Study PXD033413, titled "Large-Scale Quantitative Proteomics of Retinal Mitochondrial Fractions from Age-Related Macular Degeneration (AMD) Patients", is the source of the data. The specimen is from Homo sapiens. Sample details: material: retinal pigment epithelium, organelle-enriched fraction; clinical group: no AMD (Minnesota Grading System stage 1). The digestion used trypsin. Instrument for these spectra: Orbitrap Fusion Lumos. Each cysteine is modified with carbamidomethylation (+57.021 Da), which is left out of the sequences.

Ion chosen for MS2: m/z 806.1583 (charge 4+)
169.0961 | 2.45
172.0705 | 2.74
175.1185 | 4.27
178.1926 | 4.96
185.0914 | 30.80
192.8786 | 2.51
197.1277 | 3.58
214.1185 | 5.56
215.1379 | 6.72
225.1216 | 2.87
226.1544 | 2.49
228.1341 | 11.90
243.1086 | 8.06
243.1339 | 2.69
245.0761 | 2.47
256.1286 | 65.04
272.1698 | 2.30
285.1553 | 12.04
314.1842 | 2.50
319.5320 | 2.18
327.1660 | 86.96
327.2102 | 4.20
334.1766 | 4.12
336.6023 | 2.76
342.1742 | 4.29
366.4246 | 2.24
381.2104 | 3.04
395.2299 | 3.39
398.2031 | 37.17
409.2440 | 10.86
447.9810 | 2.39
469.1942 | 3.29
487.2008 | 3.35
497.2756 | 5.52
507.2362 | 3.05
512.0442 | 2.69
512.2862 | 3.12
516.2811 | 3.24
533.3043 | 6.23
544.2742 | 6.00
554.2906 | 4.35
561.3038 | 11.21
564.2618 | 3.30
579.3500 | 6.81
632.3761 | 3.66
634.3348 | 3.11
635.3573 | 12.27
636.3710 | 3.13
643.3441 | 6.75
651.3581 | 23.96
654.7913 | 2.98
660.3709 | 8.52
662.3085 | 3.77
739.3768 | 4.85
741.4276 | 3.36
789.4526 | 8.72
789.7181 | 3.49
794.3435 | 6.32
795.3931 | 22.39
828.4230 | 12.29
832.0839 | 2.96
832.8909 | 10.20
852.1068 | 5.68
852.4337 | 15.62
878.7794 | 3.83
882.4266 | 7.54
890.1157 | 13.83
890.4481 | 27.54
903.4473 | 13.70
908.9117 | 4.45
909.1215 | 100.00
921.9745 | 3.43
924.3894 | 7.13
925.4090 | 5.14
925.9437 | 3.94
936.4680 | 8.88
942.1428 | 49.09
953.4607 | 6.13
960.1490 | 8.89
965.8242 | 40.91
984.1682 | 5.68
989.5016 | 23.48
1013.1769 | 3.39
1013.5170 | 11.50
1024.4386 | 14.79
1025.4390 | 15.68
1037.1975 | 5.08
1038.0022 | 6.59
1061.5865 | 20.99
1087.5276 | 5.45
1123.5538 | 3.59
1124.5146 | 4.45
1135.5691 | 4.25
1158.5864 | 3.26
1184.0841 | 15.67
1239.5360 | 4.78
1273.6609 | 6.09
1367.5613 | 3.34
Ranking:
  [Acetyl]-AAAAAVGNAVPCGARPCGVRPDGQPKPGPQPR (almost certain)
Monoisotopic mass: 3220.6095 Da | Error: -1.7 ppm | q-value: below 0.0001 | Organism: Homo sapiens
Peak assignments: 172.0705: int. GN | 175.1185: y1 | 185.0914: b2 | 197.1277: int. VP | 214.1185: int. AAA | 226.1544: int. PK | 228.1341: a3 | 243.1086: int. GNA | 256.1286: b3 | 272.1698: y2 | 285.1553: int. NAV | 327.1660: b4 | 342.1742: int. AVGN | 398.2031: b5 | 497.2756: b6 | 554.2906: b7 | 634.3348: y6-NH3 | 651.3581: y6 | 739.3768: b9 | 795.3931: y22³⁺ | 828.4230: y23³⁺ | 852.1068: y24³⁺ | 852.4337: y24³⁺ isotope | 890.1157: b27³⁺ | 890.4481: b27³⁺ isotope | 909.1215: b28³⁺ | 921.9745: y17²⁺ | 942.1428: y27³⁺ | 965.8242: y28³⁺ | 984.1682: b30³⁺ | 989.5016: y29³⁺ | 1013.1769: y30³⁺ | 1013.5170: y30³⁺ isotope | 1061.5865: y10 | 1135.5691: y21-NH3²⁺ | 1158.5864: y11-H2O | 1184.0841: y22-NH3²⁺ | 1273.6609: y12
Likely co-fragmented peptide: ELEDVTESAESMNR [z=2] - 243.1339: b2 | 487.2008: b4 | 507.2362: y4 | 794.3435: y7 | 1024.4386: y9